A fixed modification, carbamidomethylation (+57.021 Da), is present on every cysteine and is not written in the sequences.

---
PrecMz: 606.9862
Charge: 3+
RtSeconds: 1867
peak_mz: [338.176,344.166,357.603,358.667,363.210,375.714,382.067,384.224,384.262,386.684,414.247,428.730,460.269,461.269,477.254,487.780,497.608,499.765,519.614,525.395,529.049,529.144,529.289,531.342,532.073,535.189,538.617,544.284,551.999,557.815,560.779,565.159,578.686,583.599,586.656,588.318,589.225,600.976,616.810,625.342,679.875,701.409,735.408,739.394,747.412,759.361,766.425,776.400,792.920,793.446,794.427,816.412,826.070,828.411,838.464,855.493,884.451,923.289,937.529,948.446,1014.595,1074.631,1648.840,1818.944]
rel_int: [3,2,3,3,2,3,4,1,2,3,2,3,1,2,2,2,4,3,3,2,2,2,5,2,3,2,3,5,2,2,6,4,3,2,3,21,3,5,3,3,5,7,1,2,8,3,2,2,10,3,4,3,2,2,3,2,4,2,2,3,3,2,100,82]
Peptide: GLPERPM[+15.9949]SPHLQVWR
How sure: 90%
Runners-up: n/a
Modifications: oxidation on M7; Molecular formula: C81H127N25O21S; Calculated mass: 1817.9359 Da; Bond coverage: 6 of 14; From protein: Succinate dehydrogenase cytochrome b556 subunit (sdhC, A0A0H3CDW7); Taxon: Caulobacter vibrioides; Observed mass: 1817.937 Da
Ions assigned:
460.269 → y3
588.318 → y4
701.409 → y5
838.464 → y6
776.400 → y12(2+)
1648.840 → y13
344.166 → y2-17
816.412 → y13-17(2+)
600.976 → precursor-18(3+)
1818.944 → precursor

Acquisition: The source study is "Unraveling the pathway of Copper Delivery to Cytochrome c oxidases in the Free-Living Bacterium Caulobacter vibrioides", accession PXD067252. Taxonomy: Caulobacter vibrioides NA1000. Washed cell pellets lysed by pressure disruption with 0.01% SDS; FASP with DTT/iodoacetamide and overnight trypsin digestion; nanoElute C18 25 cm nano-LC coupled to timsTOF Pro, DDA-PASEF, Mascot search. Experimental condition: strain: NA1000; material: whole cells. Cleaved with trypsin. Acquisition instrument: timsTOF Pro.